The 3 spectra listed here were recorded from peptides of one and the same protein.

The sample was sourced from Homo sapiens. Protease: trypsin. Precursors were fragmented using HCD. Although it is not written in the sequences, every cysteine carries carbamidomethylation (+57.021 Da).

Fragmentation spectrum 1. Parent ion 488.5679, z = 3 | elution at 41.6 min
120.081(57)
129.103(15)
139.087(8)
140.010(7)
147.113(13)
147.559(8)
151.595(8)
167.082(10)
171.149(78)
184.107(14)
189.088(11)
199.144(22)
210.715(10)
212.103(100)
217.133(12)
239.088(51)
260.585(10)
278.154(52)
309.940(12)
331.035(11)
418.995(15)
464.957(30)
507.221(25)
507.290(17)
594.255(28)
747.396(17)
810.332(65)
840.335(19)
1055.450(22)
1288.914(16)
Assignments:
147.113  y1
278.154  y2
507.221  y5
594.255  y6
810.332  y8
199.144  b2
507.290  b5
129.103  y1-H2O
171.149  a2
184.107  int PN-CO
212.103  int PN
120.081  imm. F
Leading candidate: VVPNPFSESGGDMK - 0.99

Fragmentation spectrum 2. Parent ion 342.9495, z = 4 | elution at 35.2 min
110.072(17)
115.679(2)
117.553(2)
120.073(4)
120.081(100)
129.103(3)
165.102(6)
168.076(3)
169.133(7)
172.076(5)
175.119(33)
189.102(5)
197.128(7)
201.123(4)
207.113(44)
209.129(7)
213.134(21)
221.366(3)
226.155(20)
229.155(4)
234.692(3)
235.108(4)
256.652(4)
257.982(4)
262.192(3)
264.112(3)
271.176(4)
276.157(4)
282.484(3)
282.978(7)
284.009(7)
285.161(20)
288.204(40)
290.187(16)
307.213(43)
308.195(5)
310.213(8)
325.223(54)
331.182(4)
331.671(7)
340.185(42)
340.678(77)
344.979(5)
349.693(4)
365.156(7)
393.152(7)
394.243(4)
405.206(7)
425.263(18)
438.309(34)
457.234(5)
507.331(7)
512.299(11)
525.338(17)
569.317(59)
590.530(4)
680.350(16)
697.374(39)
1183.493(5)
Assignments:
175.119  y1
288.204  y2
425.263  y3
213.134  y3++
512.299  y4
256.652  y4++
569.317  y5
285.161  y5++
697.374  y6
226.155  b2
325.223  b3
438.309  b4
525.338  b5
271.176  y2-NH3
276.157  y5-H2O++
680.350  y6-NH3
340.185  y6-H2O++
340.678  y6-NH3++
457.234  y8-H2O++
209.129  b2-NH3
307.213  b3-H2O
308.195  b3-NH3
507.331  b5-H2O
169.133  int PV-CO
197.128  int PV
201.123  int LS
207.113  int SF-CO
235.108  int SF
310.213  int PVL
110.072  imm. H
120.081  imm. F
Leading candidate: KPVLSFQGSHLR - 0.99

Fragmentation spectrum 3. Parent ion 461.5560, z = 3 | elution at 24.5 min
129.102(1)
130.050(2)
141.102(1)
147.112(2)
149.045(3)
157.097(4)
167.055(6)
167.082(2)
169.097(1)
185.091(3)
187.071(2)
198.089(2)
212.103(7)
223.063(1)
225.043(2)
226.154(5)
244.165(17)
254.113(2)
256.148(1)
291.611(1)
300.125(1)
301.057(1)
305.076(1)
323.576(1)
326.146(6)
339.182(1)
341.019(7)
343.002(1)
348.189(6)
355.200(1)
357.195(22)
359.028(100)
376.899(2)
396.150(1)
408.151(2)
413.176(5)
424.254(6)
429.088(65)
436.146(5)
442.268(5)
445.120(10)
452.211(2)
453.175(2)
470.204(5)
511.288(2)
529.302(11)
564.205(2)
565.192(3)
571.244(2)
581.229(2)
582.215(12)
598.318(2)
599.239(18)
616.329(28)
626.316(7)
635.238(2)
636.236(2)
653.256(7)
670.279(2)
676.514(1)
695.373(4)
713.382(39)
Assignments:
147.112  y1
244.165  y2
442.268  y4
529.302  y5
616.329  y6
713.382  y7
357.195  y7++
212.103  b2
326.146  b3
413.176  b4
470.204  b5
599.239  b6
670.279  b7
129.102  y1-H2O
226.154  y2-H2O
424.254  y4-H2O
511.288  y5-H2O
256.148  y5-H2O++
598.318  y6-H2O
695.373  y7-H2O
348.189  y7-H2O++
396.150  b4-NH3
453.175  b5-NH3
581.229  b6-H2O
582.215  b6-NH3
653.256  b7-NH3
571.244  a6
141.102  int AP-CO
157.097  int PS-CO
167.082  int PS-H2O
169.097  int AP
185.091  int PS
187.071  int GE
Leading candidate: PNNSGEAPSSPTPK - 0.99

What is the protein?
DNA ligase 3 (LIG3, P49916).

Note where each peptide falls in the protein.
KPVLSFQGSHLR (54-65), VVPNPFSESGGDMK (122-135), PNNSGEAPSSPTPK (233-246).

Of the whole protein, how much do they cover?
Of 1009 residues, they cover 40 (4%).